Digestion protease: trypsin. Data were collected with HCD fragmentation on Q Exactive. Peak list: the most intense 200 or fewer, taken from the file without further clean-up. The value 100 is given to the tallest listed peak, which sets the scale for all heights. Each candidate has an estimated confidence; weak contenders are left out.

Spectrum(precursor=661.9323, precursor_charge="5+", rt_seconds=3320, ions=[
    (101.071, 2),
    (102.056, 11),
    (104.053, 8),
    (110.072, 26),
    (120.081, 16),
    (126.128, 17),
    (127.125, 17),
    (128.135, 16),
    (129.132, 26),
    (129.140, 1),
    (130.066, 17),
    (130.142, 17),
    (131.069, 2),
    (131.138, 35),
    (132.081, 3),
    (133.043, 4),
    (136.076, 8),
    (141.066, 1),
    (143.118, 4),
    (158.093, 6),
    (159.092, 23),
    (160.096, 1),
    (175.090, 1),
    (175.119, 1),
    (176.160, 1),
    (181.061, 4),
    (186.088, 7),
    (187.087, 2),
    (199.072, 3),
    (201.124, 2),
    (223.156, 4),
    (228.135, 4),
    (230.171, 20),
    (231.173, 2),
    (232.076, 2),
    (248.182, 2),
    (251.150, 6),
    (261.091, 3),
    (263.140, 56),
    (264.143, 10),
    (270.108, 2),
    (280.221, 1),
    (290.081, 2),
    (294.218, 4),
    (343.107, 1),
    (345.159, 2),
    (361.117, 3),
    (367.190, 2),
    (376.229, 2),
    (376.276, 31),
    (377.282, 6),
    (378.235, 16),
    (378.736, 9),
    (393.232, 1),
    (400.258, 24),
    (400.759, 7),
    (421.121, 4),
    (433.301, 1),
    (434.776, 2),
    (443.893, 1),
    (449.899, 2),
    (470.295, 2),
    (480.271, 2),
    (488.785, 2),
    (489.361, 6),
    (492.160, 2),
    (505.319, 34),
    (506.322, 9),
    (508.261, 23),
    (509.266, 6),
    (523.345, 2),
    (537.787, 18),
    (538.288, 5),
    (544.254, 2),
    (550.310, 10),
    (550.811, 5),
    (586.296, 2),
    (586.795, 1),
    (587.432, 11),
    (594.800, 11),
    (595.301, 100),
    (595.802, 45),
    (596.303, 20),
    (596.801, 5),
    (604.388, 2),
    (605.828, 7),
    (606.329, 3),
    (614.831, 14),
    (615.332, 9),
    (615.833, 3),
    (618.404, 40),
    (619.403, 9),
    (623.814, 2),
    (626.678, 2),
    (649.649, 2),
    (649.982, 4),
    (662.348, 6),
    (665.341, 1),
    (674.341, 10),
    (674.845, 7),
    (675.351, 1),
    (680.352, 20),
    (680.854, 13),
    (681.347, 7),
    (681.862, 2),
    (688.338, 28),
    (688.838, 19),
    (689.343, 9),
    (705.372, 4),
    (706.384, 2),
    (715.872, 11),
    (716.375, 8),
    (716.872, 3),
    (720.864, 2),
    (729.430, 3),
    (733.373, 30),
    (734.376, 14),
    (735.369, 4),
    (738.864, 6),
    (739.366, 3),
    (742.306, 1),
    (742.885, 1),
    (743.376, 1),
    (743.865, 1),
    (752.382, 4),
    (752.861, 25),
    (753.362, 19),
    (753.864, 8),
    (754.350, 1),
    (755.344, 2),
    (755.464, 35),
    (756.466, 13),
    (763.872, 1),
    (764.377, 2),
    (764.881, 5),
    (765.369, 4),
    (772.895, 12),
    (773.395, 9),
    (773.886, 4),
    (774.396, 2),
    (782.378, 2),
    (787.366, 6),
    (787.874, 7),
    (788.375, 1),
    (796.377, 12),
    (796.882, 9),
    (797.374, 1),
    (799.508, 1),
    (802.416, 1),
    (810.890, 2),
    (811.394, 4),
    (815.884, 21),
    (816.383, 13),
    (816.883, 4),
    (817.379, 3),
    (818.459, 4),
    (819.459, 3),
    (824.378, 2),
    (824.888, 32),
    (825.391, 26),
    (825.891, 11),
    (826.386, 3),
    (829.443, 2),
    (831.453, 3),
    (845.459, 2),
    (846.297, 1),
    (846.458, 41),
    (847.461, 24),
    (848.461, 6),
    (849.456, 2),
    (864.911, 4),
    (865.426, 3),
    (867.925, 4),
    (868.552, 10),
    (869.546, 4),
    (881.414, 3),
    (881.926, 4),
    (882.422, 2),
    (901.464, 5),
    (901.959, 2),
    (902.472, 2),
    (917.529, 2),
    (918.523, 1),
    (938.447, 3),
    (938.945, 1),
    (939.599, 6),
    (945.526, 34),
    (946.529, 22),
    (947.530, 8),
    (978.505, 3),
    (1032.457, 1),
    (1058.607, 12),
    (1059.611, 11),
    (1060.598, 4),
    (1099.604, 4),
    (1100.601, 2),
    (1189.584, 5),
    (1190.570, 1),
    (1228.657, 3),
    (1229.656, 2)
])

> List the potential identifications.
{"[TMT6plex]-K[TMT6plex]PDC[Carbamidomethyl]DDWESGLNAMEC[Carbamidomethyl]ALHLEK[TMT6plex]": "99%"}

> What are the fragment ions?
376.276 = y1, 505.319 = y2, 618.404 = y3, 755.464 = y4, 378.235 = y4 2+, 868.552 = y5, 434.776 = y5 2+, 470.295 = y6 2+, 1099.604 = y7, 550.310 = y7 2+, 1228.657 = y8, 614.831 = y8 2+, 680.352 = y9 2+, 715.872 = y10 2+, 772.895 = y11 2+, 829.443 = y12 2+, 901.464 = y14 2+, 587.432 = b1, 294.218 = b1 2+, 799.508 = b3, 400.258 = b3 2+, 480.271 = b4 2+, 537.787 = b5 2+, 1189.584 = b6, 595.301 = b6 2+, 688.338 = b7 2+, 752.861 = b8 2+, 796.377 = b9 2+, 824.888 = b10 2+, 938.447 = b12 2+, 605.828 = y8-H2O 2+, 764.377 = y11-NH3 2+, 586.296 = b6-H2O 2+, 787.366 = b9-H2O 2+, 815.884 = b10-H2O 2+, 158.093 = internal NA-CO, 186.088 = internal NA, 223.156 = internal LH-CO, 228.135 = internal LN, 232.076 = internal C[Carbamidomethyl]A, 251.150 = internal LH, 261.091 = internal ME, 290.081 = internal EC[Carbamidomethyl], 343.107 = internal EC[Carbamidomethyl]A-H2O, 345.159 = internal C[Carbamidomethyl]AL, 361.117 = internal EC[Carbamidomethyl]A, 421.121 = internal MEC[Carbamidomethyl], 492.160 = internal AMEC[Carbamidomethyl], 102.056 = imm(E), 104.053 = imm(M), 110.072 = imm(H), 133.043 = imm(C(cam)), 159.092 = imm(W), 230.171 = intact tag, 126.128 = reporter ion, 127.125 = reporter ion, 128.135 = reporter ion, 129.132 = reporter ion, 129.140 = reporter ion, 130.142 = reporter ion, 131.138 = reporter ion, 160.096 = imm(W) 13C, 231.173 = intact tag 13C, 377.282 = y1 13C, 378.736 = y4 2+ 13C, 400.759 = b3 2+ 13C, 506.322 = y2 13C, 538.288 = b5 2+ 13C, 550.811 = y7 2+ 13C, 586.795 = b6-H2O 2+ 13C, 595.802 = b6 2+ 13C, 596.303 = b6 2+ 13C2, 596.801 = b6 2+ 13C3, 606.329 = y8-H2O 2+ 13C, 615.332 = y8 2+ 13C, 615.833 = y8 2+ 13C2, 619.403 = y3 13C, 680.854 = y9 2+ 13C, 688.838 = b7 2+ 13C, 689.343 = b7 2+ 13C2, 716.375 = y10 2+ 13C, 716.872 = y10 2+ 13C2, 753.362 = b8 2+ 13C, 753.864 = b8 2+ 13C2, 756.466 = y4 13C, 773.395 = y11 2+ 13C, 787.874 = b9-H2O 2+ 13C, 788.375 = b9-H2O 2+ 13C2, 796.882 = b9 2+ 13C, 816.383 = b10-H2O 2+ 13C, 816.883 = b10-H2O 2+ 13C2, 817.379 = b10-H2O 2+ 13C3, 825.391 = b10 2+ 13C, 825.891 = b10 2+ 13C2, 826.386 = b10 2+ 13C3, 901.959 = y14 2+ 13C, 938.945 = b12 2+ 13C, 1100.601 = y7 13C, 1229.656 = y8 13C